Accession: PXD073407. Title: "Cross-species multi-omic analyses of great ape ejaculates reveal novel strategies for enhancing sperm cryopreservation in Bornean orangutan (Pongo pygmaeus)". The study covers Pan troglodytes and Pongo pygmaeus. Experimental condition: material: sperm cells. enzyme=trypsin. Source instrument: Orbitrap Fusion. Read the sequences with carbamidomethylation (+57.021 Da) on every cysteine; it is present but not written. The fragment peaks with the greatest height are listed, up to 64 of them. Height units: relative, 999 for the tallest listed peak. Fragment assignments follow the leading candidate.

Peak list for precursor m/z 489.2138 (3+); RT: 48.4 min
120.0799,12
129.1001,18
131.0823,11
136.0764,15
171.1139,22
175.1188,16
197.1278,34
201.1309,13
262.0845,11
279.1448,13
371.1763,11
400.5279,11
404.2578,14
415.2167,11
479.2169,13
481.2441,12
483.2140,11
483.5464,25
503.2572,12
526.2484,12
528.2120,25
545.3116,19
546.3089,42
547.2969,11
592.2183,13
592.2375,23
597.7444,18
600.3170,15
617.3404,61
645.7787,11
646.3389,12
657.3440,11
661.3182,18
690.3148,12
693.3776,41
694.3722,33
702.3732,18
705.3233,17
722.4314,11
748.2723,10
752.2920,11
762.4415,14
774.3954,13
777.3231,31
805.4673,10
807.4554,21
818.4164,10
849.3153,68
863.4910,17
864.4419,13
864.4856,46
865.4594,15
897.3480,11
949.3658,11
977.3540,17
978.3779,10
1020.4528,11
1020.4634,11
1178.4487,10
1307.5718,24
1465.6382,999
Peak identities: 175.1188 -> y1; 617.3404 -> y5; 597.7444 -> y10^2; 1307.5718 -> y11; 849.3153 -> b8; 977.3540 -> b9; 1178.4487 -> b11; 600.3170 -> y5-17; 752.2920 -> y6-18; 645.7787 -> y11-17^2; 131.0823 -> a2; 483.2140 -> precursor-18^3; 483.5464 -> precursor-17^3; 1465.6382 -> precursor; 120.0799 -> imm. F; 136.0764 -> imm. Y
Peptide call: SAIYGFGDQSNLR with a calcium ion in place of two protons (+37.947 Da); the site is not settled
ID confidence: probable, 90%
Precursor neutral mass: 1464.620 Da